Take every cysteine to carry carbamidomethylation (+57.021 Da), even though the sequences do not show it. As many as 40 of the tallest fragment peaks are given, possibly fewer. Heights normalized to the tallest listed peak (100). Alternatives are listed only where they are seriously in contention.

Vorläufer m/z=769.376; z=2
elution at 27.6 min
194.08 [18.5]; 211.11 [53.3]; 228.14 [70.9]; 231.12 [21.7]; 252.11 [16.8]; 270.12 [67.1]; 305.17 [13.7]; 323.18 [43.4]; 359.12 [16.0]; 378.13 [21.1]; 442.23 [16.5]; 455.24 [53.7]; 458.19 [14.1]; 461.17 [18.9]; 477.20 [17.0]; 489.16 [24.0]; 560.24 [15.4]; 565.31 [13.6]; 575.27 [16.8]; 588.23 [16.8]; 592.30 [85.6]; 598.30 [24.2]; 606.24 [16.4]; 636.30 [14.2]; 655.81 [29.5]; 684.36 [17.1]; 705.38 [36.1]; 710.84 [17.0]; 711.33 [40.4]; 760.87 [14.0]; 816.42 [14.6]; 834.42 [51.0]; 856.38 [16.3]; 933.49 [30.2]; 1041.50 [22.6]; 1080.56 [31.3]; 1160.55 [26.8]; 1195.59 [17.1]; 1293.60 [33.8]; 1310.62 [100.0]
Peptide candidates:
- VQDDFVEIHGKHN (0.99)
Mods: none | Elemental formula: C67H100N20O22 | Bonds covered: 9 of 12 | Source protein: Alpha-crystallin A chain (CRYAA, P02489) | Position in protein: 89-101 | Species: Homo sapiens | Precursor neutral mass: 1536.737 Da | Specificity: one end was not made by the enzyme
Fragment matches:
194.08 [18.5] <n/a>; 211.11 [53.3] <b2-NH3>; 228.14 [70.9] <b2>; 231.12 [21.7] <n/a>; 252.11 [16.8] <y2-H2O>; 270.12 [67.1] <y2>; 305.17 [13.7] <n/a>; 323.18 [43.4] <int HGK>; 359.12 [16.0] <int QDD>; 378.13 [21.1] <int DDF>; 442.23 [16.5] <n/a>; 455.24 [53.7] <y4>; 458.19 [14.1] <b4>; 461.17 [18.9] <n/a>; 477.20 [17.0] <int DDFV>; 489.16 [24.0] <n/a>; 560.24 [15.4] <n/a>; 565.31 [13.6] <n/a>; 575.27 [16.8] <y5-NH3>; 588.23 [16.8] <b5-NH3>; 592.30 [85.6] <y5>; 598.30 [24.2] <y10++>; 606.24 [16.4] <n/a>; 636.30 [14.2] <n/a>; 655.81 [29.5] <y11++>; 684.36 [17.1] <n/a>; 705.38 [36.1] <y6>; 710.84 [17.0] <y12-H2O++>; 711.33 [40.4] <y12-NH3++>; 760.87 [14.0] <precursor-NH3++>; 816.42 [14.6] <y7-H2O>; 834.42 [51.0] <y7>; 856.38 [16.3] <n/a>; 933.49 [30.2] <y8>; 1041.50 [22.6] <n/a>; 1080.56 [31.3] <y9>; 1160.55 [26.8] <n/a>; 1195.59 [17.1] <y10>; 1293.60 [33.8] <y11-NH3>; 1310.62 [100.0] <y11>

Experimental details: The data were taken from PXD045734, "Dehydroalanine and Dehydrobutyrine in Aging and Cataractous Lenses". The analysed material came from Homo sapiens. The protein sample was treated with trypsin for digestion. For these measurements the instrument was Q Exactive and fragmentation was done by HCD.